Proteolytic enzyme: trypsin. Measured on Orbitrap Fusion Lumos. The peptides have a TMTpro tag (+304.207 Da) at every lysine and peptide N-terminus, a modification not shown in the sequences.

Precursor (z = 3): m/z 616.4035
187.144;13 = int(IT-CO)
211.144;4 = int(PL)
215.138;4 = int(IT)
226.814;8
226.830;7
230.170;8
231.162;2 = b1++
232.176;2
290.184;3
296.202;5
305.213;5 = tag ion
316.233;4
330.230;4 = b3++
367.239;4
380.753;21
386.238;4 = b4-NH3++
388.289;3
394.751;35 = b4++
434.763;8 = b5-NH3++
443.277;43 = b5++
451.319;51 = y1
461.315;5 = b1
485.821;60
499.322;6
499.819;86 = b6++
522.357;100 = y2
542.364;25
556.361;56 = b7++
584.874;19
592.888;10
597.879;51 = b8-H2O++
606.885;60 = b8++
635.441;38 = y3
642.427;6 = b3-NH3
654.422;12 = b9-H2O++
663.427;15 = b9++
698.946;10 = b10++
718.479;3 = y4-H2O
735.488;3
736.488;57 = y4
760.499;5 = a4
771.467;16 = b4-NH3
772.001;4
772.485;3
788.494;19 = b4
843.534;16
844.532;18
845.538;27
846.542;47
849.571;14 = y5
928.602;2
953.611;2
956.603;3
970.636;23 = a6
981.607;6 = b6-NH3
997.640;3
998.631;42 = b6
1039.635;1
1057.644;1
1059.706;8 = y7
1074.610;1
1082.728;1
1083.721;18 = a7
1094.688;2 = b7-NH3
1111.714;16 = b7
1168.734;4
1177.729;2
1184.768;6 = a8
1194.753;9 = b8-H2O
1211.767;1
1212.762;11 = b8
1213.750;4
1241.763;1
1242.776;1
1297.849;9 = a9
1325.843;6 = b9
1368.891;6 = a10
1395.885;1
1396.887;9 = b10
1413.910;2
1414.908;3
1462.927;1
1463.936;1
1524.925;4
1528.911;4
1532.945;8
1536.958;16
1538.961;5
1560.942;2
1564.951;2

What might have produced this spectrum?
* RVVEPLITLAK (near certain)